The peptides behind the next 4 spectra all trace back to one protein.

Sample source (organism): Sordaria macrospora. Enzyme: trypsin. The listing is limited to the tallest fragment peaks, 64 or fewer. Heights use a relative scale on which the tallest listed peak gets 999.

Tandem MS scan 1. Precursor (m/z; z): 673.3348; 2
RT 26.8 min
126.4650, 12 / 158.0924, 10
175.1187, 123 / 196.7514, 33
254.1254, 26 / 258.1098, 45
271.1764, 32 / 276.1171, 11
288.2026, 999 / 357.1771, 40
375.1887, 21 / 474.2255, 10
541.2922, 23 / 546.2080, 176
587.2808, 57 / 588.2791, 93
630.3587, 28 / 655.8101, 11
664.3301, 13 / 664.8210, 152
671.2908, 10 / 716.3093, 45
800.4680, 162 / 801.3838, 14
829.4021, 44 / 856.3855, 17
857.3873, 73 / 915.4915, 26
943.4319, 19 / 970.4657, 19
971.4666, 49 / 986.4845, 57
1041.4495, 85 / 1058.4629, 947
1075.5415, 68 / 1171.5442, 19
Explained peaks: 158.09 = y1-17; 175.12 = y1; 254.13 = b2-17; 271.18 = y2-17; 288.20 = y2; 546.21 = b4; 630.36 = y5; 664.33 = prec-18^2; 664.82 = prec-17^2; 716.31 = b6; 800.47 = y7; 829.40 = b7; 915.49 = y8; 943.43 = b8; 1041.45 = b9-17; 1058.46 = b9; 1075.54 = y9; 1171.54 = b10
Match: NRC[Carbamidomethyl]DGLINDIR, probability 99%

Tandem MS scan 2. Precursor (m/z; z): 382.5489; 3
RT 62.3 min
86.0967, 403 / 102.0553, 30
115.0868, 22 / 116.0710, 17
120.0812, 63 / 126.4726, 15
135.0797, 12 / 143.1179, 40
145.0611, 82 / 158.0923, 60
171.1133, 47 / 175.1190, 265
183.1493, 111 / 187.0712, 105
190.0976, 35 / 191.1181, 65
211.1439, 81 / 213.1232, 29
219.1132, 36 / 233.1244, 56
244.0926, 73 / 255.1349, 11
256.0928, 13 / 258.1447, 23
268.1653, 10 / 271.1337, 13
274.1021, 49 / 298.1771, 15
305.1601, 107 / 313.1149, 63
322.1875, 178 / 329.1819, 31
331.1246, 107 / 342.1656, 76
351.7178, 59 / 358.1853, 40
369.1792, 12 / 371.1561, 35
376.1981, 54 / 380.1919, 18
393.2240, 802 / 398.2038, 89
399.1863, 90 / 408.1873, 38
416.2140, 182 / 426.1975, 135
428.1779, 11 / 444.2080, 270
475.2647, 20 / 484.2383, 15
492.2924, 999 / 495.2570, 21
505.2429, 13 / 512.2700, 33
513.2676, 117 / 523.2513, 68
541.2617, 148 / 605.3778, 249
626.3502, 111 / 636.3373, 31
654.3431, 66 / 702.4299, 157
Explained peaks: 86.10 = imm L/I; 102.06 = imm E; 120.08 = imm F; 143.12 = int GL-28; 145.06 = b2; 158.09 = y1-17; 171.11 = int GL; 175.12 = y1; 183.15 = int LP-28; 187.07 = int GE; 191.12 = int AF-28; 211.14 = int LP; 219.11 = int AF; 244.09 = int GEG; 256.09 = b3-18; 268.17 = int GLP; 274.10 = b3; 305.16 = y2-17; 313.11 = b4-18; 322.19 = y2; 331.12 = b4; 351.72 = y6^2; 376.20 = y3-17; 393.22 = y3; 416.21 = a5; 426.20 = b5-18; 444.21 = b5; 475.26 = y4-17; 492.29 = y4; 513.27 = a6; 523.25 = b6-18; 541.26 = b6; 605.38 = y5; 626.35 = a7; 636.34 = b7-18; 654.34 = b7; 702.43 = y6
Match: SGEGLPLVAFR, probability 99%

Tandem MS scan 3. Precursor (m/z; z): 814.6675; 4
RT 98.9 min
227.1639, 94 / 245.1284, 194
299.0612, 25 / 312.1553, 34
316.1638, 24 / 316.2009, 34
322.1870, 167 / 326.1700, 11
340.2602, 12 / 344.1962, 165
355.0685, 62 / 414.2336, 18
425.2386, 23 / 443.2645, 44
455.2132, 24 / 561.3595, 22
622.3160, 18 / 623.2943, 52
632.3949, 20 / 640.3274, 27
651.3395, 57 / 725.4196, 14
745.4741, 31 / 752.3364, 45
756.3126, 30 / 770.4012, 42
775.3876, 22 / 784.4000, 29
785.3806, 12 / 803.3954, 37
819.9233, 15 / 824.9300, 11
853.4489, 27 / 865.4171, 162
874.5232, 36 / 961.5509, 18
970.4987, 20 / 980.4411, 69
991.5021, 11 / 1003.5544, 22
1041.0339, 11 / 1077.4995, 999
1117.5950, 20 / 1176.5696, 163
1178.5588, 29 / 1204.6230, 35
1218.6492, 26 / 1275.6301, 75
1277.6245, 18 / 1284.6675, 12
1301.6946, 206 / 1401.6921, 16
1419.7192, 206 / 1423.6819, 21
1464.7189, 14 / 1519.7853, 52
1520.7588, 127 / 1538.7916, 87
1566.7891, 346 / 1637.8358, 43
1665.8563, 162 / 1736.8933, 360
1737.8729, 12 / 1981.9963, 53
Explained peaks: 245.13 = int PF; 312.16 = int VPD; 316.16 = int APF; 322.19 = y2; 326.17 = int PDL; 344.20 = int PFV; 414.23 = b4; 425.24 = int VPDL; 443.26 = int PFVV; 455.21 = int PDLE; 623.29 = y4; 725.42 = b7; 752.34 = y5; 775.39 = b16-17^2; 824.93 = b17-17^2; 865.42 = y6; 961.55 = b9; 980.44 = y7; 1077.50 = y8; 1176.57 = y9; 1218.65 = b12; 1275.63 = y10; 1419.72 = b15; 1538.79 = a16; 1566.79 = b16; 1665.86 = b17; 1736.89 = b18
Match: KGLDTPIHVDAASGGFVAPFVVPDLEWDFR, probability 99%
Probable co-eluting peptide: ILIPVDLSQYPSNEELASTLLK (3+, m/z 815.12): 340.26 = b3; 561.36 = y5; 632.39 = y6; 874.52 = y8; 1301.69 = y12

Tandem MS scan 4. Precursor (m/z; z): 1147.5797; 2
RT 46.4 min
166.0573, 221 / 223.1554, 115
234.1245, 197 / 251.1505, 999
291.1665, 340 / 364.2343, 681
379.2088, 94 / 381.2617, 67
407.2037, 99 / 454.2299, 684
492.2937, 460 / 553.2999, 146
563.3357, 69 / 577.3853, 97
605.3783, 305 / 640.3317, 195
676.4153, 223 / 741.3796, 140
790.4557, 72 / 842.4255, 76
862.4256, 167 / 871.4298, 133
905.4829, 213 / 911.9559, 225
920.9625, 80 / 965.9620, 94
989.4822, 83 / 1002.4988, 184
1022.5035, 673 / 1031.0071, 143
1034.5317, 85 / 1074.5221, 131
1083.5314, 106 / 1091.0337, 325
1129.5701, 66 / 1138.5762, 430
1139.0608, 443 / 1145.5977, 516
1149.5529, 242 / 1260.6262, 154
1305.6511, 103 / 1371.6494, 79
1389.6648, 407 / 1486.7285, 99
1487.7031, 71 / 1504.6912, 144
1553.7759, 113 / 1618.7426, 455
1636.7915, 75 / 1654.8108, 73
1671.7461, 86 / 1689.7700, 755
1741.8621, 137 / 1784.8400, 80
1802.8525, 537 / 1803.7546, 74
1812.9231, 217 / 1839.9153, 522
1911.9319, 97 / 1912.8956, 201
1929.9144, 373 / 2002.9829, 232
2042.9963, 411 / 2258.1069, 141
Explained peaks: 223.16 = a2; 251.15 = b2; 291.17 = y3; 364.23 = b3; 379.21 = int HLQ; 454.23 = y4; 492.29 = b4; 553.30 = y5; 577.39 = a5; 605.38 = b5; 640.33 = y6; 676.42 = b6; 741.38 = y7; 790.46 = b7; 842.43 = y8; 862.43 = b15-18^2; 871.43 = b15^2; 905.48 = b8; 911.96 = b16-18^2; 920.96 = b16^2; 965.96 = y17^2; 1002.50 = b17^2; 1022.50 = y18^2; 1031.01 = b18^2; 1034.53 = b9; 1074.52 = b19^2; 1091.03 = y19^2; 1138.58 = prec-18^2; 1139.06 = prec-17^2; 1145.60 = y10; 1149.55 = b10; 1260.63 = y11; 1305.65 = b11; 1371.65 = y12-18; 1389.66 = y12; 1504.69 = y13; 1553.78 = b13; 1618.74 = y14; 1654.81 = b14; 1671.75 = y15-18; 1689.77 = y15; 1741.86 = b15; 1784.84 = y16-18; 1802.85 = y16; 1912.90 = y17-18; 2043.00 = b18-18
Match: IHLQLANDEDRFTTSVYGSK, probability 99%

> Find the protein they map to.
Glutamate decarboxylase (SMACR_12755, A0A8S8ZNC3).

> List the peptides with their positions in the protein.
IHLQLANDEDRFTTSVYGSK (28-47), KGLDTPIHVDAASGGFVAPFVVPDLEWDFR (259-288), SGEGLPLVAFR (394-404), NRCDGLINDIR (455-465).

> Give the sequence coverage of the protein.
72 out of 674 residues (11%).